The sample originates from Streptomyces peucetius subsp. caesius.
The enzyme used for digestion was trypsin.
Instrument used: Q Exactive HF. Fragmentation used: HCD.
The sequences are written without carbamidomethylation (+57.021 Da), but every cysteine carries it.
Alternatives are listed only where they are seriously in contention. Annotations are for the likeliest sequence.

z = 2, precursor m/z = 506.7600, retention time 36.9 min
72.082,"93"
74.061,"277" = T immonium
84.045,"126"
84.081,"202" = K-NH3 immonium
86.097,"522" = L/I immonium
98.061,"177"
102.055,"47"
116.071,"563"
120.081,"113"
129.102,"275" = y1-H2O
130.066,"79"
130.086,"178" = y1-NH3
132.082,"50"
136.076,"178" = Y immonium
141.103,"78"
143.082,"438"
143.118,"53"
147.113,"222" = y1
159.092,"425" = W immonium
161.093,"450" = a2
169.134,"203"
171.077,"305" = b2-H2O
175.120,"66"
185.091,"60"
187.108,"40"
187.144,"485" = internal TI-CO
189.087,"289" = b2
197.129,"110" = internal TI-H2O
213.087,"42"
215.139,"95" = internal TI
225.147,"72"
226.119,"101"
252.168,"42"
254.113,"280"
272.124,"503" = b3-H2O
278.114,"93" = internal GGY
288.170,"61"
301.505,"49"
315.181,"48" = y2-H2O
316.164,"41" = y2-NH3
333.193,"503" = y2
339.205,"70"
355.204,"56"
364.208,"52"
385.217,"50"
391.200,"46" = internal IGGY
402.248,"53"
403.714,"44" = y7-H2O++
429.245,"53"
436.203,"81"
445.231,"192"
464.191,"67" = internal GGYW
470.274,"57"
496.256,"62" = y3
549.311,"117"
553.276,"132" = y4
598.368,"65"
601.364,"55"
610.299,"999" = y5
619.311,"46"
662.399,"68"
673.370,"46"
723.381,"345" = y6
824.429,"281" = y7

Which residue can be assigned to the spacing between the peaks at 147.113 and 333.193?
The residue matching the gap of 186.080 is tryptophan (W), residue mass 186.079.

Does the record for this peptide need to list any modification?
Negative.

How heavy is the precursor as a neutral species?
Applying (m/z − 1.00728) × 2 yields 1011.505 Da.

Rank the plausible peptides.
- STTIGGYWK (confident, 99%)
Probable co-eluting peptide: LREAKEELFNLR (3+), giving 175.120: y1, 402.248: y3, 470.274: b4, 549.311: y4, 598.368: b5, 662.399: y5